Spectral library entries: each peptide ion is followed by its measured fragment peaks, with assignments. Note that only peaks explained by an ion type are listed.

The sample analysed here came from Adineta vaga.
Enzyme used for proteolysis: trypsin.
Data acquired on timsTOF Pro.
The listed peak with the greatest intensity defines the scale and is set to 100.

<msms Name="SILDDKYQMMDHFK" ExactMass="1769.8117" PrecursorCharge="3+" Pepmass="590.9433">
<masses>294.183 344.144 384.134 429.239 472.238 524.237 528.257 546.265 614.290 662.796 663.287 671.800 677.308 729.313 729.818 730.320 777.346 785.859 808.349 835.417 919.379 936.412 1099.474</masses>
<heights>7 7 6 5 6 4 5 11 20 9 14 25 21 20 20 25 19 100 22 5 11 30 14</heights>
<label>"y2" "internal-LDD" "internal-MDH" "b4" "internal-LDDK" "y12^3" "y4-H2O" "y4" "y9^2" "y10-H2O^2" "y10-NH3^2" "y10^2" "y5" "y11^2" "y11^2 isotope" "b12-H2O^2" "y12-NH3^2" "y12^2" "y6" "b7" "y7-NH3" "y7" "y8"</label>
</msms>
Posterior probability: 0.99

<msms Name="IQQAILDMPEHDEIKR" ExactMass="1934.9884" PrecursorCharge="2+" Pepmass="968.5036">
<masses>242.150 370.212 441.248 545.344 554.324 577.782 660.369 782.447 839.420 847.930 848.436 911.957 912.456 959.996 1023.514 1154.572 1269.587 1382.684</masses>
<heights>22 33 76 51 43 26 38 79 24 44 56 38 64 43 100 22 18 33</heights>
<label>"b2" "b3" "b4" "y4" "b5" "y9^2" "y5" "b7" "y14-NH3^2" "y14^2" "y14^2 isotope" "y15^2" "y15^2 isotope" "precursor-NH3^2" "y8" "y9" "y10" "y11"</label>
</msms>
Posterior probability: 0.99

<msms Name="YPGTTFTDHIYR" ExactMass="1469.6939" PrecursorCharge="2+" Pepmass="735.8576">
<masses>233.129 256.127 261.127 338.182 391.200 401.183 419.192 451.270 476.246 526.764 568.281 577.284 588.324 596.788 605.796 645.317 645.818 654.325 703.353 726.852 727.337 750.345 804.402 883.387 951.468 1052.517 1153.561 1210.583 1211.588</masses>
<heights>7 5 6 9 8 9 6 9 6 6 7 8 33 6 20 16 28 100 12 37 6 5 42 10 31 13 18 21 25</heights>
<label>"a2" "internal-PGT" "b2" "y2" "a4" "b4-H2O" "b4" "y3" "y7^2" "y8^2" "y9-H2O^2" "y9^2" "y4" "y10-H2O^2" "y10^2" "y11-H2O^2" "y11-NH3^2" "y11^2" "y5" "precursor-H2O^2" "precursor-NH3^2" "b7-H2O" "y6" "b8" "y7" "y8" "y9" "y10" "y10 isotope"</label>
</msms>
Posterior probability: 0.99